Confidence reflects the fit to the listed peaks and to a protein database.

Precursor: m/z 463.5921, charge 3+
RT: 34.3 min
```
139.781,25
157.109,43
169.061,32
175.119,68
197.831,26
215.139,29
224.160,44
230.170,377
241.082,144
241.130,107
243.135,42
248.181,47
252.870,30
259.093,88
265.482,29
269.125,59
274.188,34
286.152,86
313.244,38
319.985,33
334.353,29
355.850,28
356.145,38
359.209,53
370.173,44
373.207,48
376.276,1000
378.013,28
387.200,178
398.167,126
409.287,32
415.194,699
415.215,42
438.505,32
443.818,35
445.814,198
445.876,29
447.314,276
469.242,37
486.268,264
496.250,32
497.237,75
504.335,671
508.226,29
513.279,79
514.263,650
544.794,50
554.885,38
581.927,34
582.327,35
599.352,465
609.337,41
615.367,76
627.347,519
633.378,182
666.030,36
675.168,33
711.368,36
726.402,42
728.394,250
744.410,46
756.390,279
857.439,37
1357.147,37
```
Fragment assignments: 376.276 (y1 +K(+229.16)); 447.314 (y2 +A); 224.160 (y2 2+); 504.335 (y3 +G); 633.378 (y4 +E); 286.152 (b2 +RE); 415.194 (b3 +E); 514.263 (b4 +V); 627.347 (b5 +L); 756.390 (b6 +E); 615.367 (y4-H2O); 744.410 (y5-H2O); 269.125 (b2-NH3); 398.167 (b3-NH3); 496.250 (b4-H2O); 497.237 (b4-NH3); 609.337 (b5-H2O); 387.200 (a3); 486.268 (a4); 599.352 (a5); 728.394 (a6); 215.139 (int LE-CO); 241.082 (int EE-H2O); 243.135 (int LE); 259.093 (int EE); 230.170 (cleaved tag)
Assignment: REEVLEEGAK(+229.16) (99%)
Molecular formula: C56[13C]4H102N15[15N]O21 | Error: +2.5 ppm | Backbone bonds with an ion: 8 of 9 | Taxon: Mus musculus | Observed mass: 1387.754 Da | Residues whose order the peaks leave open: R1-E2

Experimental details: The sample is from Mus musculus. Sample conditions: material: spinal cord, Triton X-100 insoluble fraction; extract: 0.5% Triton X-100 insoluble fraction. Protease: trypsin. The instrument was Orbitrap Fusion Lumos.